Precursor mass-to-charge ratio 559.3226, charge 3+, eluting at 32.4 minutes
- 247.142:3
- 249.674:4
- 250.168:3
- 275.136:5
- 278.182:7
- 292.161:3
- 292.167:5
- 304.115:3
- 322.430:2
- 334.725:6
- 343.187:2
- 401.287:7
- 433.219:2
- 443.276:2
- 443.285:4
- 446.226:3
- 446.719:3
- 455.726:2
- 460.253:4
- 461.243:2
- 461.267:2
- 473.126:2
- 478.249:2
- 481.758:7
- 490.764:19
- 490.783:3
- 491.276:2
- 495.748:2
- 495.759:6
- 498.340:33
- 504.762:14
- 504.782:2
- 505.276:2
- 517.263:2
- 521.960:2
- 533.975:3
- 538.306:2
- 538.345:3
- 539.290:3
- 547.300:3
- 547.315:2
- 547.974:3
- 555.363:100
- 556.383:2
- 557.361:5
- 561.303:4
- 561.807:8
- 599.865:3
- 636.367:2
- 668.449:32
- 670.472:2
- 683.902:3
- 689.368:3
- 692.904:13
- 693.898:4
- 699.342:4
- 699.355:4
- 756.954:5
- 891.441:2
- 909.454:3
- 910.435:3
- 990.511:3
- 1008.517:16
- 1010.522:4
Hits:
#1 YKWKTDSVIGPIRL (prob. 0.99)
Modified residues: none | Theoretical neutral mass: 1674.9457 Da | Precursor error: +0.1 ppm | Bonds covered: 8 of 13 | Protein: CUB and zona pellucida-like domain-containing protein 1 (Cuzd1, P70412) | Position in protein: 527-540 | Organism: Mus musculus | Precursor neutral mass: 1674.946 Da
Fragment ions: y3 at 401.287, y4 at 498.340, y4++ at 249.674, y5 at 555.363, y5++ at 278.182, y6 at 668.449, y6++ at 334.725, y11++ at 599.865, y12++ at 692.904, y13++ at 756.954, b2 at 292.167, b3 at 478.249, b7 at 909.454, b8 at 1008.517, b8++ at 504.762, b9++ at 561.303, y5-NH3 at 538.345, y12-H2O++ at 683.902, b2-NH3 at 275.136, b5-H2O at 689.368, b7-H2O at 891.441, b7-H2O++ at 446.226, b7-NH3++ at 446.719, b8-H2O at 990.511, b8-H2O++ at 495.759, internal-TDS at 304.115, internal-KWK at 443.276

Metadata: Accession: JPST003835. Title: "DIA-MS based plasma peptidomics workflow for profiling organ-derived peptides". The sample comes from Mus musculus. Recorded for this sample: material: pancreas; extract: endogenous peptide extract. The peptides were not produced by a protease digestion step. Instrument for these spectra: timsTOF HT.